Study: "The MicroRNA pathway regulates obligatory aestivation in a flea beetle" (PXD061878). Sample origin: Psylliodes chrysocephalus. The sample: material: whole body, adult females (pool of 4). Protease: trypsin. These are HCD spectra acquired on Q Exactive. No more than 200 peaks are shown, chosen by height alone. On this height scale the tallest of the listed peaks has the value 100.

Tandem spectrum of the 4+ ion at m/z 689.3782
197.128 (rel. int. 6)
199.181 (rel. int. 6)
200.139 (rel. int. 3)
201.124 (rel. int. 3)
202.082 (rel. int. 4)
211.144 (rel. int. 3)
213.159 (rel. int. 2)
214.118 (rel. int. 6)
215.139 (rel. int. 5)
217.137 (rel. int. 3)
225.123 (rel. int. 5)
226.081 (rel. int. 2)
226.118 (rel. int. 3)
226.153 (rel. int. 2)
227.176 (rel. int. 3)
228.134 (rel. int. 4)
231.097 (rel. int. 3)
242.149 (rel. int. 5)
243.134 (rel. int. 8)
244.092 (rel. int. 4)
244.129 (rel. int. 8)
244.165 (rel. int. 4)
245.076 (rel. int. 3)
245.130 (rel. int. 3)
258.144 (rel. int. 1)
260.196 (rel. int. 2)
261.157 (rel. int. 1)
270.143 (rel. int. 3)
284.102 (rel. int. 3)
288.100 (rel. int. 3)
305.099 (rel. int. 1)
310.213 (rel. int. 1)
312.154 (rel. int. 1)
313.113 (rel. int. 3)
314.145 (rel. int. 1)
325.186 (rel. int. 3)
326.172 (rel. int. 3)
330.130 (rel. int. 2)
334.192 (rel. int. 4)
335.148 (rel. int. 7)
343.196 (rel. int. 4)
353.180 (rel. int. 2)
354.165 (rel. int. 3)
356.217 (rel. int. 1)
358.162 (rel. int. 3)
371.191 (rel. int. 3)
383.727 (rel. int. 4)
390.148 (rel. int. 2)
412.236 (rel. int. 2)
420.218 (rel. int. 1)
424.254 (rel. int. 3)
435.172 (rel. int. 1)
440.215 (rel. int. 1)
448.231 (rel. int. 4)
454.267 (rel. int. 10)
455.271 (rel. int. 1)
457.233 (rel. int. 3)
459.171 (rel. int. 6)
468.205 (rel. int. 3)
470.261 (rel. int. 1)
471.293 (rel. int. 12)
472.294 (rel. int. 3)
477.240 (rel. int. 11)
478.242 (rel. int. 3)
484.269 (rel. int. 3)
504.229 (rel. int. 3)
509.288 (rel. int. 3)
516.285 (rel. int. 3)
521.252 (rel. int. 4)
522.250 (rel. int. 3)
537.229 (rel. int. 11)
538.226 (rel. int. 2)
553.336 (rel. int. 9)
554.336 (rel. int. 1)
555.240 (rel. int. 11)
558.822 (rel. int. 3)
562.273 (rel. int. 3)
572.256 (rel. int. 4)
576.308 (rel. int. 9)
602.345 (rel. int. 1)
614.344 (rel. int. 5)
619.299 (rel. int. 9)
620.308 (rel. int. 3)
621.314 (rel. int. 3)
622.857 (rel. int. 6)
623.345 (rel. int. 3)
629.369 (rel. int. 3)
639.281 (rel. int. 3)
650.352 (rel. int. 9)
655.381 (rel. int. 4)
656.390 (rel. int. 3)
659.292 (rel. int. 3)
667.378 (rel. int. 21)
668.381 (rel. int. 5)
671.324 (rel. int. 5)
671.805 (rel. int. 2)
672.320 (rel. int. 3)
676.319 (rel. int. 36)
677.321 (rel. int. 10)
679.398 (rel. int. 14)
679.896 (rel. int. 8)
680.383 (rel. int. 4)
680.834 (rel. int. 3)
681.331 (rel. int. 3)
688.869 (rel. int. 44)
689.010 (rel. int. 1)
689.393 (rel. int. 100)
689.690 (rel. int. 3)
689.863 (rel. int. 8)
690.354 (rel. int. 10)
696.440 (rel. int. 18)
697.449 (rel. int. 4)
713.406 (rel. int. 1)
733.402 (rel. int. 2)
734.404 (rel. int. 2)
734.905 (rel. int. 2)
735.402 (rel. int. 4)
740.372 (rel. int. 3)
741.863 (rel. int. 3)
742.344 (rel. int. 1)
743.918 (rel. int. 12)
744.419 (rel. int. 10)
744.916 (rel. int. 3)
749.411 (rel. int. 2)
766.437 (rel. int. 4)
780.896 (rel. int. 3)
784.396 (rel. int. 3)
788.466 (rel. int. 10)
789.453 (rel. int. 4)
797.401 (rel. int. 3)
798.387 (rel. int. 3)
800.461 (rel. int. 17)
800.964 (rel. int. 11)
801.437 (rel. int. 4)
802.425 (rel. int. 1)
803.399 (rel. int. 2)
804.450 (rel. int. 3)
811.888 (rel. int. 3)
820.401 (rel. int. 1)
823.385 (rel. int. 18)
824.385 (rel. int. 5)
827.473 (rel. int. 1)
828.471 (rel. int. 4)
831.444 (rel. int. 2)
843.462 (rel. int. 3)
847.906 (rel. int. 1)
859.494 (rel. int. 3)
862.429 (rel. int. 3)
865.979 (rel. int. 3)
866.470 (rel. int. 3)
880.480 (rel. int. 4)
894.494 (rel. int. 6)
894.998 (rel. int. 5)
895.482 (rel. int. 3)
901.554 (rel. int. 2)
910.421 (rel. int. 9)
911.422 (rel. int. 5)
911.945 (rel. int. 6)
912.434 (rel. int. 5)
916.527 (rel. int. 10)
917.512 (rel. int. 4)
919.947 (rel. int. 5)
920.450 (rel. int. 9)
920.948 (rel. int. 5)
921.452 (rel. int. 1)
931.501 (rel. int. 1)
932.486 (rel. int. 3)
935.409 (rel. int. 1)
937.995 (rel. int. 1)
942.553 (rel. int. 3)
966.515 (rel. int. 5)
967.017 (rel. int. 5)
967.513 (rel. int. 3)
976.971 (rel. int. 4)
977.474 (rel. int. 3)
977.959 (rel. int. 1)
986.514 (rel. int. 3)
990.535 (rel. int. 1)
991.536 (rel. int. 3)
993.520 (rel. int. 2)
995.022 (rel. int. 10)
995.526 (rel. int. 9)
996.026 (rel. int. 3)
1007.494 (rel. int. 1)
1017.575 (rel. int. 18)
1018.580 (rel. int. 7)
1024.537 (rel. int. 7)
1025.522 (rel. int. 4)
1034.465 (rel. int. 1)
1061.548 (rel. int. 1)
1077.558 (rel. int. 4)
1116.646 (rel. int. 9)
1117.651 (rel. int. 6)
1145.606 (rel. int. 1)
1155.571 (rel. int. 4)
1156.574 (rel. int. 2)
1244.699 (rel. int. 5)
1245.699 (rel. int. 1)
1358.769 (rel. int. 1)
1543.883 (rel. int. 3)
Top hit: KDPIVNVGGSGMLELQVTGYPKPNIK
Conf.: confident
Modified residues: none; Molecular formula: C123H204N32O37S; Monoisotopic mass: 2753.4786 Da; Precursor error: +1.9 ppm; Explained intensity: 41%; Bonds covered: 20 of 25; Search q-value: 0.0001; Protein: Obscurin (PSYICH_LOCUS8494, A0A9P0GFX6); Measured neutral mass: 2753.484 Da; Residues the ladder does not order: K1-D2, P3-I4, P21-K22, P23-N24, I25-K26
What each peak is: 200.14 = internal-QV-CO | 201.12 = internal-VT | 202.08 = internal-GGS | 211.14 = internal-PI | 213.16 = internal-IV | 214.12 = internal-VN | 215.14 = internal-LE-CO | 217.14 = internal-ML-CO | 225.12 = internal-LE-H2O | 226.12 = b2-H2O | 226.15 = internal-PK | 228.13 = internal-QV | 242.15 = internal-LQ | 243.13 = internal-LE | 244.13 = b2 | 245.13 = internal-ML | 258.14 = internal-VTG | 260.20 = y2 | 310.21 = internal-PIV | 325.19 = b6-H2O++ | 326.17 = internal-DPI | 334.19 = b6++ | 353.18 = internal-ELQ-H2O | 356.22 = internal-LEL | 371.19 = internal-ELQ | 383.73 = b7++ | 412.24 = b8++ | 424.25 = internal-PIVN | 454.27 = b4 | 455.27 = b4 isotope | 470.26 = internal-ELQV | 471.29 = y4 | 472.29 = y4 isotope | 484.27 = b10++ | 509.29 = y9++ | 553.34 = b5 | 554.34 = b5 isotope | 558.82 = y10++ | 614.34 = y11-NH3++ | 622.86 = y11++ | 650.35 = b6-NH3 | 667.38 = b6 | 668.38 = b6 isotope | 679.40 = y12++ | 679.90 = y12++ isotope | 696.44 = y6 | 697.45 = y6 isotope | 734.91 = y13-H2O++ | 735.40 = y13-NH3++ | 743.92 = y13++ | 744.42 = y13++ isotope | 744.92 = y13++ 2nd isotope | 749.41 = b7-NH3 | 766.44 = b7 | 800.46 = y14++ | 800.96 = y14++ isotope | 859.49 = y7 | 865.98 = y15++ | 880.48 = b9 | 894.49 = y16++ | 895.00 = y16++ isotope | 916.53 = y8 | 938.00 = y17++ | 966.52 = y18++ | 967.02 = y18++ isotope | 967.51 = y18++ 2nd isotope | 986.51 = y19-NH3++ | 995.02 = y19++ | 995.53 = y19++ isotope | 996.03 = y19++ 2nd isotope | 1017.58 = y9 | 1018.58 = y9 isotope | 1024.54 = b11 | 1116.65 = y10 | 1117.65 = y10 isotope | 1155.57 = b12 | 1156.57 = b12 isotope | 1244.70 = y11 | 1245.70 = y11 isotope